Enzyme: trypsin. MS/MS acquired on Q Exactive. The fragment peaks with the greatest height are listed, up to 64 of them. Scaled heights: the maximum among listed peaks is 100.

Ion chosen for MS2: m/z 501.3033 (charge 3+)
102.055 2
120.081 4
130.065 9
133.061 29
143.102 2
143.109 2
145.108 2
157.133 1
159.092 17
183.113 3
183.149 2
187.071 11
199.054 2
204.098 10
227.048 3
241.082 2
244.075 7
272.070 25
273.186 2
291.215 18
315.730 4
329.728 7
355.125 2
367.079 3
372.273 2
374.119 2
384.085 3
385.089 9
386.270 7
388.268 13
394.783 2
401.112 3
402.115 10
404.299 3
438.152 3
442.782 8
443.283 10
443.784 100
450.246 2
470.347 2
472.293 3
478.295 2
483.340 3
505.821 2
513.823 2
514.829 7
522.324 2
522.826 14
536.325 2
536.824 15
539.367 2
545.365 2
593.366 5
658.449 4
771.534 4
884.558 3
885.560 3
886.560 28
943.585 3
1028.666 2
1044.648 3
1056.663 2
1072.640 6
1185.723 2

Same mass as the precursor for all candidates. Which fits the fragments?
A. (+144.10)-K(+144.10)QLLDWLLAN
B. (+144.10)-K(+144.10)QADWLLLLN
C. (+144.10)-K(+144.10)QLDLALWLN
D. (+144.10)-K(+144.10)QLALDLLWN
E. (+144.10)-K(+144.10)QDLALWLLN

(+144.10)-K(+144.10)QLLDWLLAN, labeled A.

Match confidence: 99%
Ion assignments: b5^2+ at 443.784, y1 at 133.061, b5 at 886.560, immonium W at 159.092, b6^2+ at 536.824, y2-NH3 at 187.071, y2 at 204.098, b4^2+ at 386.270, b3^2+ at 329.728, b6 at 1072.640, b7^2+ at 593.366, b4 at 771.534, b3 at 658.449, a6 at 1044.648, tag ion at 145.108, b2 at 545.365, b2^2+ at 273.186, b7 at 1185.723